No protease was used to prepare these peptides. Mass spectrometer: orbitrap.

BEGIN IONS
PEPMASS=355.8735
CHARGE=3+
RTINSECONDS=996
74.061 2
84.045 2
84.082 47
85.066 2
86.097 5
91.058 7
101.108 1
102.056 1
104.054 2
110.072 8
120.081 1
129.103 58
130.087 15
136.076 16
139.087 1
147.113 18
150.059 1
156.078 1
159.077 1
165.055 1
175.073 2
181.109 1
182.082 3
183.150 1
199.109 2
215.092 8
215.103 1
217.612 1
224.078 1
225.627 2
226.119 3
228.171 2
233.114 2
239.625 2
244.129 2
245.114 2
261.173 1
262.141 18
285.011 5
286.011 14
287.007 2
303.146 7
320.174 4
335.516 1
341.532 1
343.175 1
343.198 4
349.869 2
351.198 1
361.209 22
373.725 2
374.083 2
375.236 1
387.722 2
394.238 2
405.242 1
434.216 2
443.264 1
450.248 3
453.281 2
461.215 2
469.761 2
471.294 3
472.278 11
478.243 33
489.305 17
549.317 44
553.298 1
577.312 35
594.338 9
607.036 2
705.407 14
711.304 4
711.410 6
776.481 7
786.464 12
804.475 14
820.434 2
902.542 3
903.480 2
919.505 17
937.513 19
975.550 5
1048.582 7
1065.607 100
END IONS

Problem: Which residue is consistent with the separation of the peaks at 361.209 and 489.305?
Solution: Difference 128.096, in line with lysine (K) (residue mass 128.095).

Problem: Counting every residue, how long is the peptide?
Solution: 9 residues long.

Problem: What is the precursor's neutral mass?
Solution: The calculation (m/z − 1.00728) × 3 returns 1064.599 Da.

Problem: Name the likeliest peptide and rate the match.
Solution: YRTGVKVDK, probability 99%

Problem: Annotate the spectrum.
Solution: 74.061 -> y1(2+) | 84.082 -> immonium K-NH3 | 101.108 -> immonium K | 129.103 -> y1-H2O | 130.087 -> y1-NH3 | 136.076 -> immonium Y | 147.113 -> y1 | 181.109 -> y3(2+) | 239.625 -> b4(2+) | 244.129 -> y2-H2O | 245.114 -> y2-NH3 | 262.141 -> y2 | 303.146 -> b2-NH3 | 320.174 -> b2 | 343.198 -> y3-H2O | 349.869 -> precursor-H2O(3+) | 361.209 -> y3 | 373.725 -> y7(2+) | 443.264 -> y8-NH3(2+) | 450.248 -> a4 | 461.215 -> b4-NH3 | 471.294 -> y4-H2O | 472.278 -> y4-NH3 | 478.243 -> b4 | 489.305 -> y4 | 549.317 -> a5 | 577.312 -> b5 | 705.407 -> b6 | 776.481 -> a7 | 786.464 -> b7-H2O | 804.475 -> b7 | 902.542 -> y8 | 919.505 -> b8 | 1065.607 -> precursor

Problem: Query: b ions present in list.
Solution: b2, b4, b5, b6, b7 and b8.

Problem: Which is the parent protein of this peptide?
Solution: Rho GDP-dissociation inhibitor 2 (ARHGDIB, P52566), residues 130 to 138.

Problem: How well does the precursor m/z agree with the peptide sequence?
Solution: The m/z calculates to 355.8732, so the error is +0.8 ppm.

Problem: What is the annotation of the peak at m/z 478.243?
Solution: What appears at m/z 478.243 is b4, namely the first 4 residues (YRTG), charge 1+.